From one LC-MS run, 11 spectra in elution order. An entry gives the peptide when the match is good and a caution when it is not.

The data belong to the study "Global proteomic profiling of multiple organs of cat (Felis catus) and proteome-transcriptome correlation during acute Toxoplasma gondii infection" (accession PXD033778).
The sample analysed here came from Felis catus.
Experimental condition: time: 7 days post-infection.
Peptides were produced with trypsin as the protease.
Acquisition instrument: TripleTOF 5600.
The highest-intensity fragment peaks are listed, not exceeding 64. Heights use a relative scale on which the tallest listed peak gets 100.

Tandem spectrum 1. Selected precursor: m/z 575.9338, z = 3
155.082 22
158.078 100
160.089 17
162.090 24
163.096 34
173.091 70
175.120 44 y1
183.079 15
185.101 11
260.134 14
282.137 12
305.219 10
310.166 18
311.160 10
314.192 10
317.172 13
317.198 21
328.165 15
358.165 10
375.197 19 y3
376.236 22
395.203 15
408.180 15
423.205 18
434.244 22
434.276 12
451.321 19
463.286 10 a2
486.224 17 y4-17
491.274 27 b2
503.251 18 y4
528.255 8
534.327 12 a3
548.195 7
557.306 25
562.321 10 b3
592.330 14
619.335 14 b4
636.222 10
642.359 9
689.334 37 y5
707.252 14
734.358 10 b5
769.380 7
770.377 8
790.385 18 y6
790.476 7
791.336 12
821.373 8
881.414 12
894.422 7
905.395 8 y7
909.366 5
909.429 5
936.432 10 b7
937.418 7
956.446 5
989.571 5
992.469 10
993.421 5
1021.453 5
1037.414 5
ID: [iTRAQ8plex]-EGAGDSDTWQAER
Estimated confidence: 99%
Other possibilities: none found
Modifications: an iTRAQ 8-plex tag on the N-terminus
Molecular formula: C64[13C]7H108N21[15N]O28
Neutral mass: 1724.780 Da

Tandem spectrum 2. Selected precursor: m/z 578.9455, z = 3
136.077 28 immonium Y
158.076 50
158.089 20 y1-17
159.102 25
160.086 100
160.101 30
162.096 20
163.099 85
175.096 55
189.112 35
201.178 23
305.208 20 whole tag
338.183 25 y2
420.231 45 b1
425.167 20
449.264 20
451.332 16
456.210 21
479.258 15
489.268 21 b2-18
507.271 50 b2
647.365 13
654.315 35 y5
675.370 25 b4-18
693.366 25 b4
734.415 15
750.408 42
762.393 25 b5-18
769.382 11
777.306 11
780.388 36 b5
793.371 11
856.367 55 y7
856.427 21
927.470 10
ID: [iTRAQ8plex]-DSVSSVSDTSQYR
Estimated confidence: 90%
Other possibilities: none found
Modifications: an iTRAQ 8-plex tag on the N-terminus
Molecular formula: C64[13C]7H115N20[15N]O29
Neutral mass: 1733.815 Da

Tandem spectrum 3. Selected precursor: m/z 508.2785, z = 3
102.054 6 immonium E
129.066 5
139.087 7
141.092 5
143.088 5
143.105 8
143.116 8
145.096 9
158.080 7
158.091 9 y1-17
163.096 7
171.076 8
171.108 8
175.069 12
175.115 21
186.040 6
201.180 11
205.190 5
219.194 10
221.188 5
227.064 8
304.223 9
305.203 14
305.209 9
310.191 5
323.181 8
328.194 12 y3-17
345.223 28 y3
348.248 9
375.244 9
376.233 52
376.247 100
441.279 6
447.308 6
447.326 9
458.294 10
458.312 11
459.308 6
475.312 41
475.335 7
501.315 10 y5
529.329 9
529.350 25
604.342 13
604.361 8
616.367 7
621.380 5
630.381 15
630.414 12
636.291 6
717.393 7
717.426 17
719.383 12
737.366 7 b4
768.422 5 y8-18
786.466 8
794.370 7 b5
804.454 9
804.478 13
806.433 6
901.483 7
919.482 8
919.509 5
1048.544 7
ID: [iTRAQ8plex]-SEDTGLDGVVAR
Estimated confidence: 90%
Other possibilities: none found
Modifications: an iTRAQ 8-plex tag on the N-terminus
Molecular formula: C56[13C]7H107N18[15N]O24
Neutral mass: 1521.814 Da

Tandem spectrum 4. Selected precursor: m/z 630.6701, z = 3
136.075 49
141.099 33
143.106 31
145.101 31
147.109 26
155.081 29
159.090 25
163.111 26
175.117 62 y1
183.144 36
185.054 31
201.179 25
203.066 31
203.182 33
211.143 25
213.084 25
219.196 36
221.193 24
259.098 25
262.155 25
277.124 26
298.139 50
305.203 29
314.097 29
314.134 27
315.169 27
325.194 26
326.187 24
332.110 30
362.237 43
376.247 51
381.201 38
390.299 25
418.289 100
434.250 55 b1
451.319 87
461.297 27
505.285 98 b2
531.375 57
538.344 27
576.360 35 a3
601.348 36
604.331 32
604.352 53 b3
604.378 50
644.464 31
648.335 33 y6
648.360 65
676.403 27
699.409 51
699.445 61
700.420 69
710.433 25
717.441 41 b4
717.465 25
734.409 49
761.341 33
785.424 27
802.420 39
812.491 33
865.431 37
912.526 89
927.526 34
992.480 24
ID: [iTRAQ8plex]-EAVLPAEVEPGFTAR
Estimated confidence: 90%
Other possibilities: none found
Modifications: an iTRAQ 8-plex tag on the N-terminus
Molecular formula: C78[13C]7H136N21[15N]O26
Neutral mass: 1888.988 Da

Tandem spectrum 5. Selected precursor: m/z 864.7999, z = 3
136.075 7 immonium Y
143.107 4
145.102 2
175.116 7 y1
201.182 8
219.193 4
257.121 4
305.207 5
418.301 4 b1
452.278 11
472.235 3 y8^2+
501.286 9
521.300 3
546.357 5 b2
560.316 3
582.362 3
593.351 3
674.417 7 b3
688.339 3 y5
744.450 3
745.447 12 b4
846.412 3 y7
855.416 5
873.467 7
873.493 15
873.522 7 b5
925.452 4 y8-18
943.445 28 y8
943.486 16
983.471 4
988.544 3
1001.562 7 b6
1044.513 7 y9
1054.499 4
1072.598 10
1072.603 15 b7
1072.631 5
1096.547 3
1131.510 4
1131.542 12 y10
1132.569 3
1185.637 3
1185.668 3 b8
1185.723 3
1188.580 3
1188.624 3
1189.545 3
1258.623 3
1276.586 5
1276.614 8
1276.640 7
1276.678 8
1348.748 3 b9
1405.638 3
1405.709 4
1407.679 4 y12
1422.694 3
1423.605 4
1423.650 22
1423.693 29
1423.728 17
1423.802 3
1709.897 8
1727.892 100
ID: [iTRAQ8plex]-LQQAQQALYLSTPSAEQQQR
Estimated confidence: 99%
Other possibilities: none found
Modifications: an iTRAQ 8-plex tag on the N-terminus
Molecular formula: C104[13C]7H182N33[15N]O37
Neutral mass: 2591.378 Da

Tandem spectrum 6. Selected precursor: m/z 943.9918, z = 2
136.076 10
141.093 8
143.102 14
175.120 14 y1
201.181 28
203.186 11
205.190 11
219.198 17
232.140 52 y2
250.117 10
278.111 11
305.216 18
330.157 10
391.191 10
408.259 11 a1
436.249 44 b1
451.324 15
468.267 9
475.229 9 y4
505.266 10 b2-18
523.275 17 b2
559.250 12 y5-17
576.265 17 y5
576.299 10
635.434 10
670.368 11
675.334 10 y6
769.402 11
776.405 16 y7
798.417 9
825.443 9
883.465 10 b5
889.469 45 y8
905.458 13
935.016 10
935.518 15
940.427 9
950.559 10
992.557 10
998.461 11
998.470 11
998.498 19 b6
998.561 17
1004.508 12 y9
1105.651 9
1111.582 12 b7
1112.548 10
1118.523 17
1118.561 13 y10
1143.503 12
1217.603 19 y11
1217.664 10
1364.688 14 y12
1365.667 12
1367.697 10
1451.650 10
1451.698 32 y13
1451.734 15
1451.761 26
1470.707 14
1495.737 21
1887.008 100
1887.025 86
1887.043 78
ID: [iTRAQ8plex]-MSFVNDLTVTQDGR
Estimated confidence: 99%
Other possibilities: none found
Modifications: an iTRAQ 8-plex tag on the N-terminus
Molecular formula: C73[13C]7H131N22[15N]O27S
Neutral mass: 1885.969 Da

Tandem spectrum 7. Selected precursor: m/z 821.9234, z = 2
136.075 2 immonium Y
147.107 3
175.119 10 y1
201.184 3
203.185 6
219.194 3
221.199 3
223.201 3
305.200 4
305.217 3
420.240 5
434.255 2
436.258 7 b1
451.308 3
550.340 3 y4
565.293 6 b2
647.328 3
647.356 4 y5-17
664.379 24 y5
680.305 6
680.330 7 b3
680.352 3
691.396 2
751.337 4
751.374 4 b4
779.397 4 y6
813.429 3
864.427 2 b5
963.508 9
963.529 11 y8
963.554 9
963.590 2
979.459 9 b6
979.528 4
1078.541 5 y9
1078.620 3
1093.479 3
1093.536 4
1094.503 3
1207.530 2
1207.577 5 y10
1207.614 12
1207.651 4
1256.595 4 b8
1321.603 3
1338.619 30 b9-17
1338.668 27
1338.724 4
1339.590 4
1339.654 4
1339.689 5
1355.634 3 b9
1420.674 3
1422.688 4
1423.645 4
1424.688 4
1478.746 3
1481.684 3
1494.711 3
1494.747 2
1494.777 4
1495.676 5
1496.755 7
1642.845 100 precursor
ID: [iTRAQ8plex]-MEDALDNYVIR
Estimated confidence: 99%
Other possibilities: none found
Modifications: an iTRAQ 8-plex tag on the N-terminus
Molecular formula: C64[13C]7H115N18[15N]O23S
Neutral mass: 1641.832 Da

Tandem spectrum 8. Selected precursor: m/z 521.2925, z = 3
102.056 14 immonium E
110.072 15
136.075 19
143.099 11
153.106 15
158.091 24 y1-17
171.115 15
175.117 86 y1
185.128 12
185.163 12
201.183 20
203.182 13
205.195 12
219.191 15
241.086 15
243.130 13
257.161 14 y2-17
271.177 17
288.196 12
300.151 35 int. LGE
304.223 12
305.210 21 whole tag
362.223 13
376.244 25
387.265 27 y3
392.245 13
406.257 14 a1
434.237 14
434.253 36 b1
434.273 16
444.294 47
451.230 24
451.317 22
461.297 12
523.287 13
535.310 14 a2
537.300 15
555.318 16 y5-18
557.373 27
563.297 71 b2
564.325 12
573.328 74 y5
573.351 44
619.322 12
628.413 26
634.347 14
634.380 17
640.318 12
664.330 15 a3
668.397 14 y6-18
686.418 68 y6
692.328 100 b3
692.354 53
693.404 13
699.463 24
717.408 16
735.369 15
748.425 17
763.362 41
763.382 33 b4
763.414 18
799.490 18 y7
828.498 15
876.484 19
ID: [iTRAQ8plex]-EEEALLGEIVR
Estimated confidence: 99%
Other possibilities: none found
Modifications: an iTRAQ 8-plex tag on the N-terminus
Molecular formula: C61[13C]7H116N17[15N]O23
Neutral mass: 1560.856 Da

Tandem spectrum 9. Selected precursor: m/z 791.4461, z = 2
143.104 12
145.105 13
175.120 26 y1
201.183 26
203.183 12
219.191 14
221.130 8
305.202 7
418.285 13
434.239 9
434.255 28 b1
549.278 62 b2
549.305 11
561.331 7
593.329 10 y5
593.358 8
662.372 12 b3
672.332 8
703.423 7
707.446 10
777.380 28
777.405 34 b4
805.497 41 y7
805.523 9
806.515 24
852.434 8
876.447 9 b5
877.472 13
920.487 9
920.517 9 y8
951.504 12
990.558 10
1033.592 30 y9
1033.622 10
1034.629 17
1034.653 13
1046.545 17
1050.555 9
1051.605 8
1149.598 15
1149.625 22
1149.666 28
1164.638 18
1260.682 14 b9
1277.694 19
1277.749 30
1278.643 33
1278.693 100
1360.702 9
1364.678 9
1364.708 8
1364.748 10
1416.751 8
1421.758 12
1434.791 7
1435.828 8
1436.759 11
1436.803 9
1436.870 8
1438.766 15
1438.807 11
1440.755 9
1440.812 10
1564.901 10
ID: [iTRAQ8plex]-EDLDVLGLTFR
Estimated confidence: 50%
Other possibilities: [iTRAQ8plex]-EDIDVIGLTFR (confidence 50%)
The I/L forms fit the peaks equally well.
Neutral mass: 1580.878 Da

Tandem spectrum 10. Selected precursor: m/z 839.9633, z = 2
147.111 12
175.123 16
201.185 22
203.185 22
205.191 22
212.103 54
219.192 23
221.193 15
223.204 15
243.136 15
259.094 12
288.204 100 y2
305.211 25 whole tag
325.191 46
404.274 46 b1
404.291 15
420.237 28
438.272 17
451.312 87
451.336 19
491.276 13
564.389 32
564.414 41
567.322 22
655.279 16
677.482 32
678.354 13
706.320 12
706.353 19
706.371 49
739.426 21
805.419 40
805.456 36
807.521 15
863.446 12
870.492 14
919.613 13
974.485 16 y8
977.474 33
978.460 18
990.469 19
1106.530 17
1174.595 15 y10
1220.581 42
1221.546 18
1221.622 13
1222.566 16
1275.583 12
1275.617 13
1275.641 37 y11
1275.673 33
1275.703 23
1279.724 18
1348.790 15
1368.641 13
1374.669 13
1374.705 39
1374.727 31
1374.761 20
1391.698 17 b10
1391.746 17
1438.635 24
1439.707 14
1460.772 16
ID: [iTRAQ8plex]-VTSLEEELADLR
Estimated confidence: 90%
Other possibilities: none found
Modifications: an iTRAQ 8-plex tag on the N-terminus
Molecular formula: C65[13C]7H123N18[15N]O26
Neutral mass: 1677.912 Da
Probably mixed in: [iTRAQ8plex]-DATNVGDEGGFAPNILENNEALELLK[iTRAQ8plex] (4+, m/z 838.70): b2 491.276, y3 677.482, b4 706.371, y5 919.613, b8 1106.530

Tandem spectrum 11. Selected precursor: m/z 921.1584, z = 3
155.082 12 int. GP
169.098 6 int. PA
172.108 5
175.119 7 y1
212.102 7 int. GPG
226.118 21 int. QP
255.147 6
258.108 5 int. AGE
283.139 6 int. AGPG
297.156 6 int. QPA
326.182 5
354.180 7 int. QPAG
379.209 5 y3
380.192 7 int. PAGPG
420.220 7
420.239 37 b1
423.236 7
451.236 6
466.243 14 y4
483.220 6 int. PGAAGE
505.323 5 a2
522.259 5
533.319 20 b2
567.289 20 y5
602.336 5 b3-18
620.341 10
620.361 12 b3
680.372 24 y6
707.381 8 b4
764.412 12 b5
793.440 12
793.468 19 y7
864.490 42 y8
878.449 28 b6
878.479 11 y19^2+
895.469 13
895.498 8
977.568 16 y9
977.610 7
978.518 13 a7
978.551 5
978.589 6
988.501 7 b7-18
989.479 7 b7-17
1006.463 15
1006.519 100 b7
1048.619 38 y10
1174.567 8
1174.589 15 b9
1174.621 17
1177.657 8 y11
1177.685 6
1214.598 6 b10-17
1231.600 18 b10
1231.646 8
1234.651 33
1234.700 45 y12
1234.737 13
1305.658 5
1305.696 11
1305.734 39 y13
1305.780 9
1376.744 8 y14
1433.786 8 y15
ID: [iTRAQ8plex]-DLSSGNQPAGPGAAGEALALLTSFGR
Estimated confidence: 99%
Other possibilities: none found
Modifications: an iTRAQ 8-plex tag on the N-terminus
Molecular formula: C112[13C]7H193N34[15N]O40
Neutral mass: 2760.453 Da